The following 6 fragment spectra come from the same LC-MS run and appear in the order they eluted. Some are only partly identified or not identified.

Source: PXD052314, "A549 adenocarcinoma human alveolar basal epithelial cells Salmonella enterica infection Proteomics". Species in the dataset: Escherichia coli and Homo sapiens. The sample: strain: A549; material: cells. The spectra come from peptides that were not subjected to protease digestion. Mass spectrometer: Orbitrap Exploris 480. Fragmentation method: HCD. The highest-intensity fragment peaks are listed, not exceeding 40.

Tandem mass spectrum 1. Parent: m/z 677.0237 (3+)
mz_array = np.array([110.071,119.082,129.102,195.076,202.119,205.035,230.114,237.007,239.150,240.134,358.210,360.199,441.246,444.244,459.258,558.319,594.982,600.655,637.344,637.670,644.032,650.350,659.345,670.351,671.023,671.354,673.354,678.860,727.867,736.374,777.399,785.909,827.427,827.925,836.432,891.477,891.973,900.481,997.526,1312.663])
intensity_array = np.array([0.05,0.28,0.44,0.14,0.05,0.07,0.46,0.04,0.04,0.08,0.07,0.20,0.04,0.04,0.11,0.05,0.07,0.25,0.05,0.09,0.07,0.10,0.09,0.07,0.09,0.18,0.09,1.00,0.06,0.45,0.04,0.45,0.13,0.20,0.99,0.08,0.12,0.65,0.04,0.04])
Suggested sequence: TQKTVDGPSGKLWRDGRGA
Confidence in the match: very likely, 90%
Monoisotopic mass: 2028.0501 Da; Protein's organism: Homo sapiens; Observed mass: 2028.049 Da; Order not fixed by the main ion series: T1-Q2, S9-D15, G16-A19
Assigned peaks: y4+ 360.199, y12++ 650.350, y13++ 678.860, y14++ 736.374, y15++ 785.909, y16++ 836.432, y17++ 900.481, y17+++ 600.655, b2+ 230.114, b3+ 358.210, b4+ 459.258, b6+ 673.354, b8+ 827.427, y13-NH3++ 670.351, y14-NH3++ 727.867, y15-NH3++ 777.399, y16-NH3++ 827.925, y17-H2O++ 891.477, y17-NH3++ 891.973, b4-H2O+ 441.246, a2+ 202.119, prec-H2O+++ 671.023, prec-NH3+++ 671.354, KTVD internal 444.244

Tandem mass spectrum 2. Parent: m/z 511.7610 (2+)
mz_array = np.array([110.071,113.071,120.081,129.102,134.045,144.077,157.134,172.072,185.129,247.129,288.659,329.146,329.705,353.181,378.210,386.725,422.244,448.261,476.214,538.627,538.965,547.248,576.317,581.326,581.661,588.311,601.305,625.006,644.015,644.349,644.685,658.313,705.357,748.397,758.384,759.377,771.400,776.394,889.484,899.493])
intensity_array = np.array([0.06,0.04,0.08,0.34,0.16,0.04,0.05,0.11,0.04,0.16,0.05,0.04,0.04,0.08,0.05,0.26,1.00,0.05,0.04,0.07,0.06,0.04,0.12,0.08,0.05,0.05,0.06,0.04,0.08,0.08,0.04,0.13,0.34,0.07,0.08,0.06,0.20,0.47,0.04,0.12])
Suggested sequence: KTAFQEALD
Confidence in the match: near certain, 99%
Monoisotopic mass: 1021.5080 Da; Protein's organism: Homo sapiens; Observed mass: 1021.507 Da; Order not fixed by the main ion series: K1-F4
Assigned peaks: y1+ 134.045, y2+ 247.129, b4+ 448.261, b5+ 576.317, b5++ 288.659, b6+ 705.357, b6++ 353.181, b7+ 776.394, b8+ 889.484, b7-H2O+ 758.384, b7-NH3+ 759.377, a7+ 748.397, QEA internal 329.146, AFQE internal 476.214, F immonium 120.081

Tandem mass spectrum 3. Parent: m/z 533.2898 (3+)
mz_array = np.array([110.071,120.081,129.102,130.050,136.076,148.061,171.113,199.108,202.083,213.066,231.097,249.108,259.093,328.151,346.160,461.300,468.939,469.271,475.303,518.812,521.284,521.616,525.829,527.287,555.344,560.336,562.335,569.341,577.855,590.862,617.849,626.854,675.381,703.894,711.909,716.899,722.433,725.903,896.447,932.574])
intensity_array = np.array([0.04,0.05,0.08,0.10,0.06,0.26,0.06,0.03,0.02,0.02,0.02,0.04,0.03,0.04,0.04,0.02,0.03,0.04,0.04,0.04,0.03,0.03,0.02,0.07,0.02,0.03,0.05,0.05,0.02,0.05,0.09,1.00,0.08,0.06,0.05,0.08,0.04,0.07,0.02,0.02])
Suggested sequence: ELRRLAPITSDPTE
Confidence in the match: near certain, 99%
Monoisotopic mass: 1596.8471 Da; Protein's organism: Homo sapiens; Observed mass: 1596.848 Da; Order not fixed by the main ion series: E1-R4, L5-I8
Assigned peaks: y1+ 148.061, y2+ 249.108, y3+ 346.160, b4+ 555.344, b8++ 475.303, b9++ 525.829, b10++ 569.341, b11++ 626.854, b12++ 675.381, b13++ 725.903, y1-H2O+ 130.050, y2-H2O+ 231.097, y3-H2O+ 328.151, b6-NH3+ 722.433, b8-NH3+ 932.574, b10-H2O++ 560.336, b11-H2O++ 617.849, b13-H2O++ 716.899, prec-H2O+++ 527.287, PT-CO internal 171.113, PT internal 199.108

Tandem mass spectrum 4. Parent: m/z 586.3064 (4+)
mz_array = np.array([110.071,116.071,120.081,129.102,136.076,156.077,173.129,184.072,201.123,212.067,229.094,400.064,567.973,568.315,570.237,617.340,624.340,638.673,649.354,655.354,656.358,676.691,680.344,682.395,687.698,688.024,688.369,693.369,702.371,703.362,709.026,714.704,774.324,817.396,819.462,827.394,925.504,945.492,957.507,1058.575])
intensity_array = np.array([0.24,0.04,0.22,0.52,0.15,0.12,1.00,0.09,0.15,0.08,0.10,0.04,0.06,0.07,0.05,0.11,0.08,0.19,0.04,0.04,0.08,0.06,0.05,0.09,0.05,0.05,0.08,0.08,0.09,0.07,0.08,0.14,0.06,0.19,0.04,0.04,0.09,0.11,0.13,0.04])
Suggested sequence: SINNPDM(ox)RVQILKDYVRQH
Confidence in the match: near certain, 99%
Monoisotopic mass: 2341.1961 Da; Protein's organism: Homo sapiens; Observed mass: 2341.196 Da; Order not fixed by the main ion series: S1-I2, P5-I11, Y15-Q18
Assigned peaks: y1+ 156.077, y5+ 702.371, y6+ 817.396, y7+ 945.492, y8+ 1058.575, y15++ 957.507, y15+++ 638.673, y16+++ 676.691, y17+++ 714.704, b2+ 201.123, y15-CH4SO++ 925.504, a2+ 173.129, NN internal 229.094, H immonium 110.071, Y immonium 136.076

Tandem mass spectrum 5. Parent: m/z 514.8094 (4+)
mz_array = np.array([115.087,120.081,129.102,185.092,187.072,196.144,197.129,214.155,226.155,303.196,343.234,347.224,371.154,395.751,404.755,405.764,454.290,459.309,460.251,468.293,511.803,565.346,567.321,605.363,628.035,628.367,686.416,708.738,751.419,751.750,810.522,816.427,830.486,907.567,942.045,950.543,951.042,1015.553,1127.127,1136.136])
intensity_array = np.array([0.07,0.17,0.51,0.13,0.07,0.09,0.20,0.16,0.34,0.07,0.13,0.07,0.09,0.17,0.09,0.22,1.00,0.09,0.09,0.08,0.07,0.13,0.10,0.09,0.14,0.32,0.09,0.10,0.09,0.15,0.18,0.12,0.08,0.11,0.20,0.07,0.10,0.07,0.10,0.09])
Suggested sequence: (ac)-SLSNKLTLDKLDVKGKRV
Confidence in the match: toss-up, 60%
Observed mass: 2055.208 Da
Assigned peaks: y4+ 459.309, y12++ 686.416, y16+++ 605.363, b11++ 628.367

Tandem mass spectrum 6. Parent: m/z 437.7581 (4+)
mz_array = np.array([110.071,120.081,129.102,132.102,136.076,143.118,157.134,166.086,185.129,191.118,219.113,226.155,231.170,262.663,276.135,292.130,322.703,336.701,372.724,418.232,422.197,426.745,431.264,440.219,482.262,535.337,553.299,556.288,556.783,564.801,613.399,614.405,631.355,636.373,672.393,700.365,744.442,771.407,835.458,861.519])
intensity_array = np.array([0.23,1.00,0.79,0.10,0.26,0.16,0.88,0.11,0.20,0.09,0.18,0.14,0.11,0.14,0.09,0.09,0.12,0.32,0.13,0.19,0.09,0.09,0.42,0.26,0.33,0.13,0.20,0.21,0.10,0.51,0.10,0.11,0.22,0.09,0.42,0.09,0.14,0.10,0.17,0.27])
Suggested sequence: QEKALFAVPKNYKLV
Confidence in the match: toss-up, 60%
Observed mass: 1747.003 Da
Assigned peaks: y2+ 231.170, y5+ 636.373, y7+ 861.519, y7++ 431.264, b4-NH3+ 440.219, b5-NH3+ 553.299, b6-NH3+ 700.365, b7-NH3+ 771.407, PKNYK internal 631.355, PKNYKL internal 744.442, F immonium 120.081, Y immonium 136.076